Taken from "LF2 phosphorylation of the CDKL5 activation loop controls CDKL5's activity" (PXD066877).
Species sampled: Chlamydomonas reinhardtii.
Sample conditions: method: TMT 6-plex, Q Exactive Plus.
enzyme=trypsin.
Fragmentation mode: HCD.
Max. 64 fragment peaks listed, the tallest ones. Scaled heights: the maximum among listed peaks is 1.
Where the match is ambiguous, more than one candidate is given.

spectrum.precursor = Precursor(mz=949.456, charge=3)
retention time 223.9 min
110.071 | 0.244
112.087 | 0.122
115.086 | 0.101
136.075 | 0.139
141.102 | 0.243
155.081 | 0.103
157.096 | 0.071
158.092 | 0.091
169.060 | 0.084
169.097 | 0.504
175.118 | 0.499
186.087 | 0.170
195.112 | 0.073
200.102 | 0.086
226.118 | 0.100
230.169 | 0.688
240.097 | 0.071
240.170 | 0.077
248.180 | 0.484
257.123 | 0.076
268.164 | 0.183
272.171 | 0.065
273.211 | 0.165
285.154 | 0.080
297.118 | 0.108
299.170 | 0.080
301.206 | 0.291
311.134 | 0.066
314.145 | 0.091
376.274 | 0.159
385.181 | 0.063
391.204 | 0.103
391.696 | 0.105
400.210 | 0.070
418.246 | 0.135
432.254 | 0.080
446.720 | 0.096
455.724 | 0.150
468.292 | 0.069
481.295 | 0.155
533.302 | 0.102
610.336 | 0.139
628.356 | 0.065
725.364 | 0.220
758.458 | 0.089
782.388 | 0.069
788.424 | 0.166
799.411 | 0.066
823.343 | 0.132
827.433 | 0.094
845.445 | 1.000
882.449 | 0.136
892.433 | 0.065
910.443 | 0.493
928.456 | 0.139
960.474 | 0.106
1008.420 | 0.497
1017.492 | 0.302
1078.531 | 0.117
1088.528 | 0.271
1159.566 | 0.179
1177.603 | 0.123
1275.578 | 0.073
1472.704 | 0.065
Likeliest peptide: [TMT6plex]-APT[Phospho]EDGQPAVVGQQAAGDGPSATSAVR
Chance of being right: 99%
Monoisotopic mass: 2845.3446 Da; Intensity explained: 72%; Backbone bonds with an ion: 14 of 26; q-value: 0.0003; Measured neutral mass: 2845.346 Da
Peaks accounted for: 112.09 is immonium R-NH3, 141.10 is internal PA-CO, 155.08 is internal GP, 157.10 is internal VG, 158.09 is y_1-NH3, 169.10 is internal PA, 175.12 is y_1, 186.09 is internal GQ, 200.10 is internal QA, 226.12 is internal QP, 230.17 is tag ion, 257.12 is internal QQ, 268.16 is internal PAV, 273.21 is a_1, 285.15 is internal VGQ, 301.21 is b_1, 314.15 is internal GQQ, 385.18 is internal GQQA, 432.25 is y_4, 481.30 is b_3-H3PO4, 533.30 is y_5, 610.34 is b_4-H3PO4, 725.36 is b_5-H3PO4, 782.39 is b_6-H3PO4, 788.42 is y_8, 823.34 is b_5, 827.43 is y_9-H2O, 845.45 is y_9, 910.44 is b_7-H3PO4, 960.47 is y_10, 1008.42 is b_7, 1017.49 is y_11, 1078.53 is b_9-H3PO4, 1088.53 is y_12, 1159.57 is y_13, 1177.60 is b_10-H3PO4, 1275.58 is b_10, 1472.70 is y_16